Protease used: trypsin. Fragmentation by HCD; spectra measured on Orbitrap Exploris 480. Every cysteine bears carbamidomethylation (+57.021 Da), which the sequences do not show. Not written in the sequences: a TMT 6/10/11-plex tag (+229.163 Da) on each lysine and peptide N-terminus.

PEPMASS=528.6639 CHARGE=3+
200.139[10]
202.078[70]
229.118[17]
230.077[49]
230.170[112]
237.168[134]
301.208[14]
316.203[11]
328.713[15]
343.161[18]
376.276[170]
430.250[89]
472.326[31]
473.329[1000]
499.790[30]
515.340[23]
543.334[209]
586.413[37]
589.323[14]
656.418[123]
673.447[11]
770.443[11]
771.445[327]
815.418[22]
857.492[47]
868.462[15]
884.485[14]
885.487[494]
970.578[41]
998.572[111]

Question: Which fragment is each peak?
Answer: [(376.276, "y1 +K"), (473.329, "y2 +P"), (237.168, "y2^2+"), (586.413, "y3 +I"), (301.208, "b1 +A"), (430.250, "b2 +E"), (543.334, "b3 +I"), (656.418, "b4 +L"), (771.445, "b5 +D"), (885.487, "b6 +N"), (998.572, "b7 +L"), (868.462, "b6-17"), (515.340, "a3"), (857.492, "a6"), (970.578, "a7"), (229.118, "int(LD)"), (230.077, "int(DN)"), (343.161, "int(LDN)"), (230.170, "tag ion")]

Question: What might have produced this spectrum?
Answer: AEILDNLIPK 99%

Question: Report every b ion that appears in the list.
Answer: b1, b2, b3, b4, b5, b6 and b7.

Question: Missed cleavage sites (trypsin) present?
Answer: No site was missed.

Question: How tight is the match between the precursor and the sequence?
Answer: Since the calculated m/z is 528.6639, the error works out to -0.1 ppm.